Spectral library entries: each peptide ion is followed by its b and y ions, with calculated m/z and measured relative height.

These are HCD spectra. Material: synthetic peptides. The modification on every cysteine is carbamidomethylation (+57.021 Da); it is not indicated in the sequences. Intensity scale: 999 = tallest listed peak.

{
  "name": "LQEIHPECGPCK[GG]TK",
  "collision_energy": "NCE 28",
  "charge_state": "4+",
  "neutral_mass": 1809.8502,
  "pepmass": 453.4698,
  "peaks": [[147.113, 340, "y1"], [242.150, 719, "b2"], [248.160, 819, "y2"], [311.171, 70, "b5^2"], [322.149, 70, "y7^3"], [371.193, 240, "b3"], [374.195, 769, "y5^2"], [402.705, 190, "y6^2"], [424.219, 100, "b7^2"], [482.721, 60, "y7^2"], [490.298, 999, "y3"], [504.234, 160, "b8^2"], [523.910, 110, "y12^3"], [532.745, 490, "b9^2"], [555.589, 70, "b13^3"], [595.768, 619, "y9^2"], [621.336, 250, "b5"], [650.329, 839, "y4"], [664.298, 170, "y10^2"], [720.840, 70, "y11^2"], [747.382, 589, "y5"], [785.361, 110, "y12^2"], [804.403, 210, "y6"], [847.431, 80, "b7"], [964.434, 110, "y7"], [1064.483, 230, "b9"], [1093.476, 40, "y8"], [1190.529, 50, "y9"]]
}

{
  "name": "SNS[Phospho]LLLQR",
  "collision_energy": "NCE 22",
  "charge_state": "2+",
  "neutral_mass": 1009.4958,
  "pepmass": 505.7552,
  "peaks": [[175.119, 230, "y1"], [202.082, 430, "b2"], [265.176, 10, "y4^2"], [303.178, 420, "y2"], [369.081, 80, "b3"], [405.218, 10, "y6^2"], [416.262, 999, "y3"], [462.239, 80, "y7^2"], [482.165, 40, "b4"], [529.346, 729, "y4"], [595.249, 130, "b5"], [642.430, 220, "y5"], [708.333, 30, "b6"], [809.428, 380, "y6"], [836.391, 20, "b7"]]
}

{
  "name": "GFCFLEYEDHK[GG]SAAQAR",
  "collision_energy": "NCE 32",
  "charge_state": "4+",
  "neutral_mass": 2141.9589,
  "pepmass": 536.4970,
  "peaks": [[175.119, 150, "y1"], [205.097, 220, "b2"], [246.156, 80, "y2"], [365.128, 260, "b3"], [374.215, 220, "y3"], [423.233, 50, "y7^2"], [445.252, 300, "y4"], [463.888, 30, "y11^3"], [491.762, 320, "y8^2"], [512.196, 40, "b4"], [516.289, 220, "y5"], [549.276, 310, "y9^2"], [603.321, 599, "y6"], [613.797, 270, "y10^2"], [625.280, 30, "b5"], [695.329, 999, "y11^2"], [759.850, 899, "y12^2"], [816.392, 959, "y13^2"], [845.459, 330, "y7"], [889.926, 140, "y14^2"], [982.518, 110, "y8"], [1097.545, 60, "y9"], [1226.587, 40, "y10"]]
}

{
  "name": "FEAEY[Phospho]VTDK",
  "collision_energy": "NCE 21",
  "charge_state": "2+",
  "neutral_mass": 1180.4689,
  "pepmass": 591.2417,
  "peaks": [[147.113, 20, "y1"], [262.140, 20, "y2"], [277.118, 639, "b2"], [348.155, 100, "b3"], [363.187, 30, "y3"], [453.186, 100, "y7^2"], [462.256, 30, "y4"], [477.198, 40, "b4"], [517.708, 40, "y8^2"], [705.286, 110, "y5"], [720.228, 20, "b5"], [819.296, 20, "b6"], [834.328, 150, "y6"], [905.365, 999, "y7"], [920.344, 10, "b7"], [1034.408, 50, "y8"], [1035.371, 20, "b8"]]
}

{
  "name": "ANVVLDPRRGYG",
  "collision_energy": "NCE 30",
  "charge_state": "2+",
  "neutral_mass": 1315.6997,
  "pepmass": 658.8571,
  "peaks": [[186.087, 100, "b2"], [285.156, 140, "b3"], [353.193, 999, "y6^2"], [384.224, 80, "b4"], [410.707, 10, "y7^2"], [452.225, 20, "y4"], [467.249, 10, "y8^2"], [497.308, 30, "b5"], [511.299, 20, "b9^2"], [516.783, 20, "y9^2"], [566.317, 20, "y10^2"], [612.335, 70, "b6"], [621.341, 20, "b11^2"], [623.339, 20, "y11^2"], [705.379, 260, "y6"], [933.490, 10, "y8"], [1032.558, 10, "y9"]]
}

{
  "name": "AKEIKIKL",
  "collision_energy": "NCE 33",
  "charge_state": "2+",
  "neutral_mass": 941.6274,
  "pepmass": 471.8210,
  "peaks": [[132.102, 150, "y1"], [200.139, 529, "b2"], [260.197, 500, "y2"], [329.182, 320, "b3"], [373.281, 210, "y3"], [406.274, 180, "b7^2"], [436.302, 450, "y7^2"], [442.266, 170, "b4"], [501.376, 340, "y4"], [570.361, 100, "b5"], [614.460, 380, "y5"], [683.445, 200, "b6"], [743.503, 999, "y6"], [811.540, 30, "b7"], [871.598, 30, "y7"]]
}